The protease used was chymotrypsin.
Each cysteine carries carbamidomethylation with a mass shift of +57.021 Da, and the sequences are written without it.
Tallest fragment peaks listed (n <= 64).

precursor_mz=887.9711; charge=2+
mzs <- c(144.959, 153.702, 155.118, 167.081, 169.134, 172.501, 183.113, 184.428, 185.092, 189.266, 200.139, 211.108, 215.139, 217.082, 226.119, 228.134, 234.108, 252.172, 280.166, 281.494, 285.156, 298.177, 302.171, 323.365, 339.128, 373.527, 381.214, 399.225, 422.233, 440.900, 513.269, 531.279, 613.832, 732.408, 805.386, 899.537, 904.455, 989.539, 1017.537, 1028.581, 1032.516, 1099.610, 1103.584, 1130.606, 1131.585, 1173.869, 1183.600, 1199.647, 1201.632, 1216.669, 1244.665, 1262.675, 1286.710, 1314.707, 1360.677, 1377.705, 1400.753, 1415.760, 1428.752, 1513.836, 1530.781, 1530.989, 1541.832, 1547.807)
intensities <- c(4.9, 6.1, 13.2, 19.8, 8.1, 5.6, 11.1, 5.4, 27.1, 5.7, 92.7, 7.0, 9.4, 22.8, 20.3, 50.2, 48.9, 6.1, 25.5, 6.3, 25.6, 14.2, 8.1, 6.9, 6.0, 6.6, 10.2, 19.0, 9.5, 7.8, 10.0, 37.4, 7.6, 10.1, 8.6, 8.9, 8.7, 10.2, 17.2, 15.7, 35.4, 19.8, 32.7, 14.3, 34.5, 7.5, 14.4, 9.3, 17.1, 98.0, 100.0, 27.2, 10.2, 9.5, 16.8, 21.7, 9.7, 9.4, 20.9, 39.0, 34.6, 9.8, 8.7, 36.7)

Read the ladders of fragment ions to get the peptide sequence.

For precursor m/z 887.9711 and charge 2+: neutral mass 1773.928 Da.

y ions in order from the C-terminus, measured from water plus a proton (19.018):
y2 234.108: +215.090 = a mass that would fit N + T, or Q + S
y(n) 531.279: +297.171 = an unresolved gap
y(n) 899.537: +368.258 = an unresolved gap
y(n) 1028.581: +129.044 = E
y(n) 1099.610: +71.029 = A
y(n) 1262.675: +163.065 = Y
y(n) 1377.705: +115.030 = D
y(n) 1547.807: +170.102 = a mass that would fit A + V, or G + L/I
MH+ exceeds the last y ion by 227.13, corresponding to a mass that would fit A + R, or L/I + N, or Q + V

b series | from N-terminus | start H+ (1.007):
b2 228.134: +227.127 = a mass that would fit A + R, or L/I + N, or Q + V
b3 285.156: +57.022 = G
b5 513.269: +228.113 = a mass that would fit D + L/I, or E + V, or M + P
b(n) 1032.516: +519.247 = an unresolved gap
b(n) 1131.585: +99.069 = V
b(n) 1244.665: +113.080 = L/I
b(n) 1428.752: +184.087 = a mass that would fit P + S
b(n) 1541.832: +113.080 = L/I
Last b ion to MH+ minus water: 215.09 = a mass that would fit N + T, or Q + S

Joining the ladders at b 285.156 and y 1377.705: 113.08 = L/I
Joining the ladders at b 1032.516 and y 899.537: 156.11 = R

Together the steps give [227.127]GLDYAERVL[184.087]L[215.090], with each open stretch written as its mass. Any L could be I.

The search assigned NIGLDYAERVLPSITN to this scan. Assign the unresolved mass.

227.127 Da is NI, whose residues add up to 227.127.
184.087 Da is PS, whose residues add up to 184.085.
215.090 Da is TN, whose residues add up to 215.091.
Calculated mass 1773.926 Da; observed 1773.928 Da.

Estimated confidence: near certain, 99%
Ions assigned: 167.081 [PS-H2O internal], 185.092 [PS internal], 200.139 [a(2)], 211.108 [b(2)-NH3], 215.139 [IT internal], 217.082 [y(2)-NH3], 228.134 [b(2)], 234.108 [y(2)], 280.166 [LPS-H2O internal], 285.156 [b(3)], 298.177 [LPS internal], 302.171 [SIT internal], 381.214 [b(4)-NH3], 399.225 [IGLD internal], 513.269 [b(5)], 531.279 [y(5)], 613.832 [b(11)-H2O^2+], 899.537 [y(8)], 1028.581 [y(9)], 1032.516 [b(9)], 1099.610 [y(10)], 1103.584 [a(10)], 1131.585 [b(10)], 1216.669 [a(11)], 1244.665 [b(11)], 1262.675 [y(11)], 1360.677 [y(12)-NH3], 1377.705 [y(12)], 1400.753 [a(13)], 1428.752 [b(13)], 1513.836 [a(14)], 1530.781 [y(14)-NH3], 1541.832 [b(14)], 1547.807 [y(14)]